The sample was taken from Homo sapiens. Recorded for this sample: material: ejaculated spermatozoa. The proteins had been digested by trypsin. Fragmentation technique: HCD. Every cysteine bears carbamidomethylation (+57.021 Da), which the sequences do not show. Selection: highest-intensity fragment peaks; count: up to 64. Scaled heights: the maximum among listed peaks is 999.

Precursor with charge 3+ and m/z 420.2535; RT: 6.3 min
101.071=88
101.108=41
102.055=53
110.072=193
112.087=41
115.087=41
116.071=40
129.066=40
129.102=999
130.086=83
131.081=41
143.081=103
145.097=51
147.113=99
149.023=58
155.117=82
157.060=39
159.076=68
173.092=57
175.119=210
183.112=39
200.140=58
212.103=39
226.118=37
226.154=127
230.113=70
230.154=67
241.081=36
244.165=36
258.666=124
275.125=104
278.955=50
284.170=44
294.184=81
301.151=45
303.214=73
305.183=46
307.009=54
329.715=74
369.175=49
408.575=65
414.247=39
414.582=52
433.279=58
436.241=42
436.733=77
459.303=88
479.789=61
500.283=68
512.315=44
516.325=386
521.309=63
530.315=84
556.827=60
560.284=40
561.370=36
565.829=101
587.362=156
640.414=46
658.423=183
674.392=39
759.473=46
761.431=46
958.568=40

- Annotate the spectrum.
  a1: 101.108
y1-H2O: 129.102
y1-NH3: 130.086
y1: 147.113
b2-NH3: 183.112
b2: 200.140
int. ATG-H2O: 212.103
int. ATG: 230.113
int. ATGA: 301.151
y3: 305.183
y6(2+): 329.715
parent-H2O(3+): 414.247
parent-NH3(3+): 414.582
y4: 433.279
y10(2+): 479.789
b6: 500.283
b11(2+): 521.309
y11(2+): 530.315
b12(2+): 556.827
y5: 561.370
y12(2+): 565.829
y6-H2O: 640.414
y6: 658.423
y7: 759.473
y10: 958.568

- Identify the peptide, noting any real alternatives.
  - KATGAATPKKSAK, probability 0.99

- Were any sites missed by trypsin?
  3; cleavage was missed after K1, K9 and K10.